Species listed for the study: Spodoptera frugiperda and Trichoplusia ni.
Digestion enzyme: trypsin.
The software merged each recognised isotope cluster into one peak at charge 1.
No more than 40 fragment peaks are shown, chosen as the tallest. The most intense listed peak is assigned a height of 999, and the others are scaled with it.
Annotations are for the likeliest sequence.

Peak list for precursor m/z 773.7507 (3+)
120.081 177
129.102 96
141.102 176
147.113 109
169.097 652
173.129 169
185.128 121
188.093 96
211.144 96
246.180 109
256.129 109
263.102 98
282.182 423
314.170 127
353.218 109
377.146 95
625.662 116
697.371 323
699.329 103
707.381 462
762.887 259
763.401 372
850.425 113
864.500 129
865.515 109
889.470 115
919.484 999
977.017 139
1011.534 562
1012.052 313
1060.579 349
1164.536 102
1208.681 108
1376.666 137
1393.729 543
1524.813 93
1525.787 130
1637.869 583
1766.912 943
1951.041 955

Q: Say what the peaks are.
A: y1 +K at 147.113 | y2 +V at 246.180 | y3^2 +V at 173.129 | y7 at 864.500 | y12 at 1393.729 | y12^2 at 697.371 | y13 +M at 1524.813 | y13^2 at 762.887 | y14 +L at 1637.869 | y15 +E at 1766.912 | y16^2 +A at 919.484 | y17 +L at 1951.041 | y18^2 +A at 1011.534 | y1-H2O at 129.102 | int(PA-CO) at 141.102 | int(PA) at 169.097 | int(AL) at 185.128 | int(LP) at 211.144 | int(SPA) at 256.129 | int(PAL) at 282.182 | int(LAE) at 314.170 | int(PALA) at 353.218

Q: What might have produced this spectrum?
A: LSPALAELMGETELPRHEVVK (99%)